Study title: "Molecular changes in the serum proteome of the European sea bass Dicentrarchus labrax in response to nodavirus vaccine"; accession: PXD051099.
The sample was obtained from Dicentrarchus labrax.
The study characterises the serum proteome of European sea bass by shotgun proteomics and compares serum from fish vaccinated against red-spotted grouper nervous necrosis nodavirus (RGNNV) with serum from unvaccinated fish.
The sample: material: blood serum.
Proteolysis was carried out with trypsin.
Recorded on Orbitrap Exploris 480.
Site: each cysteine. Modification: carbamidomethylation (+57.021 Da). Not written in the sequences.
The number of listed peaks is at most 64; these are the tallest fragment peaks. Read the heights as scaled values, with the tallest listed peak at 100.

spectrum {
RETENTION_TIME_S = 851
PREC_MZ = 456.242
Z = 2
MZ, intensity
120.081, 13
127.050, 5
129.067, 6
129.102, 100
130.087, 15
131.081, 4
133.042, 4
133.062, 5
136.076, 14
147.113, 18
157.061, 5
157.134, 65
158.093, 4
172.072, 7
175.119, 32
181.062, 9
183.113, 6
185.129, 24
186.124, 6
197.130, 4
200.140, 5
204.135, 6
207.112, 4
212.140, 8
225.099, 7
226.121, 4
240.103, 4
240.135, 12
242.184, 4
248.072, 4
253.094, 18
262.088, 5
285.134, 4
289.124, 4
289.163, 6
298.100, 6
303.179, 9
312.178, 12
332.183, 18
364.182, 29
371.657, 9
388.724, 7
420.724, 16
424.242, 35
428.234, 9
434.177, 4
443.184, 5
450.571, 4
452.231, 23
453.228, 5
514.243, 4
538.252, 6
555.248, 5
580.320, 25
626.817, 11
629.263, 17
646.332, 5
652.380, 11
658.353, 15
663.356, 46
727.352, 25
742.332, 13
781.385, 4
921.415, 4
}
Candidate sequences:
1) AIM[Oxidation]KYNR (confident, 99%)
Monoisotopic mass: 910.4695 Da; Matched intensity: 45%; Measured neutral mass: 910.469 Da; Residues the ladder does not order: none
Identified fragments: 136.076: imm. Y; 157.134: a2; 158.093: y1-NH3; 175.119: y1; 185.129: b2; 289.163: y2; 332.183: y5-CH4SO++; 364.182: y5++; 388.724: y6-CH4SO++; 420.724: y6++; 424.242: precursor-CH4SO++; 452.231: y3; 580.320: y4; 663.356: y5-CH4SO; 727.352: y5